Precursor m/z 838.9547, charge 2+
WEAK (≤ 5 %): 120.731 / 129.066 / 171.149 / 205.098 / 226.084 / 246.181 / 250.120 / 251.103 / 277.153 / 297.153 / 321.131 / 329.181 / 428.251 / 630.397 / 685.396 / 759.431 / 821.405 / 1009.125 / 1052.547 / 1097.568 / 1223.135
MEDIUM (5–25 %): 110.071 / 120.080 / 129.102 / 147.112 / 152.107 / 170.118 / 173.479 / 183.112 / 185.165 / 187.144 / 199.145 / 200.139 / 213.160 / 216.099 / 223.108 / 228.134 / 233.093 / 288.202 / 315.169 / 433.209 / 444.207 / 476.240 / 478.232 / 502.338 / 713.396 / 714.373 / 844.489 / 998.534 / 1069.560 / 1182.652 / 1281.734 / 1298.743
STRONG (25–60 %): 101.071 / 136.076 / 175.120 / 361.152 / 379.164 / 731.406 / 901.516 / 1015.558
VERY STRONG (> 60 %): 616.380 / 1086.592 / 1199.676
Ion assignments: 101.07 is Q immonium, 136.08 is Y immonium, 175.12 is y1, 185.17 is int(VL-CO), 200.14 is int(QV-CO), 213.16 is int(VL), 216.10 is int(SQ), 223.11 is a2, 228.13 is int(QV), 233.09 is b2-H2O, 251.10 is b2, 288.20 is y2, 315.17 is int(SQV), 329.18 is int(NK[+86.0368]), 361.15 is b3-H2O, 379.16 is b3, 428.25 is int(SQVL), 444.21 is int(DNK[+86.0368]), 478.23 is b4, 502.34 is y3, 616.38 is y4, 713.40 is y5-H2O, 714.37 is y5-NH3, 731.41 is y5, 844.49 is y6, 901.52 is y7, 998.53 is y8-NH3, 1015.56 is y8, 1069.56 is y9-NH3, 1086.59 is y9, 1182.65 is y10-NH3, 1199.68 is y10, 1281.73 is y11-NH3, 1298.74 is y11
Call: YSQVLANGLDNK[+86.0368]LR
Certainty: fairly high, 90%
Modified residues: hydroxyisobutyrylation on K12
Formula: C73H121N21O24
Error: +3.3 ppm
Bond coverage: 12 of 13
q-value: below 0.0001
Measured neutral mass: 1675.895 Da

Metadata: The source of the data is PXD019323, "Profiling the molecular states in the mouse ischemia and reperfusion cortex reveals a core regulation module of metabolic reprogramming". The sample was taken from Mus musculus. Protein cleavage by trypsin. Mass spectrometer: Q Exactive Plus. Fragmentation method: HCD.